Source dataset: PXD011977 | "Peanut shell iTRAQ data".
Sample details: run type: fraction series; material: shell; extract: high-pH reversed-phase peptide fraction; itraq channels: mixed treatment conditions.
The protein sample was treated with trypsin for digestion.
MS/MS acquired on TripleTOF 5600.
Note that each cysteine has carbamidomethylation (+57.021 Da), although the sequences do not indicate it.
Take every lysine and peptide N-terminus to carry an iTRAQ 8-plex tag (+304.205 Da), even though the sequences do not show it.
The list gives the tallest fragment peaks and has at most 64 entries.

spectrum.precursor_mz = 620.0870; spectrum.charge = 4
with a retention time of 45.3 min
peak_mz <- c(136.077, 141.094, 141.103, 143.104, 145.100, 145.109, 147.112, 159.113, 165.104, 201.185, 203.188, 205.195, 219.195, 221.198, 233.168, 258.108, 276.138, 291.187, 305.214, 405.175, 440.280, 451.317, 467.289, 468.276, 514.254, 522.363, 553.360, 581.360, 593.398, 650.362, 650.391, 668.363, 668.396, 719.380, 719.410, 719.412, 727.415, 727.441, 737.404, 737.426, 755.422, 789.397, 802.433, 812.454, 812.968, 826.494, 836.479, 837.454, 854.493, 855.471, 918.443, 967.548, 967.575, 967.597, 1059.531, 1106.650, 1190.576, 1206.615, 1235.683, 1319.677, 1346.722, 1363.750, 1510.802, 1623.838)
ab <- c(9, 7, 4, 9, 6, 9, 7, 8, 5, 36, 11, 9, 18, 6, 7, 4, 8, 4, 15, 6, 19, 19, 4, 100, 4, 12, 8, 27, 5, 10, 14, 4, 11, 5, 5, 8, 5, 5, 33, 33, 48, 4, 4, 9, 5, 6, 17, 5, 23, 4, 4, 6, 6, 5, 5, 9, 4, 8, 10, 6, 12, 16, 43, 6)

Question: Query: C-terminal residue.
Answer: Lysine (K)

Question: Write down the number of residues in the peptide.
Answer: The peptide has 16 residues.

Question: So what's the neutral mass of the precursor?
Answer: M = (m/z − 1.00728) × 4 = 2476.319 Da.

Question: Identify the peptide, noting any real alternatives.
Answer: YLSSVLFQELRDEAAK
P(correct): 0.99

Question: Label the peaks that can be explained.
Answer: imm(Y) = 136.077 | internal QE = 258.108 | cleaved tag = 305.214 | internal FQE = 405.175 | a1 = 440.280 | y1 = 451.317 | b1 = 468.276 | y2 = 522.363 | a2 = 553.360 | b2 = 581.360 | y3 = 593.398 | b3-H2O = 650.391 | b3 = 668.396 | b4-H2O = 737.404 | b4 = 755.422 | y11++ = 812.454 | a5 = 826.494 | b5-H2O = 836.479 | y5 = 837.454 | b5 = 854.493 | b6 = 967.575 | y7 = 1106.650 | y8 = 1235.683 | y9-NH3 = 1346.722 | y9 = 1363.750 | y10 = 1510.802

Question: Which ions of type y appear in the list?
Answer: y1, y2, y3, y5, y7, y8, y9, y10 and y11.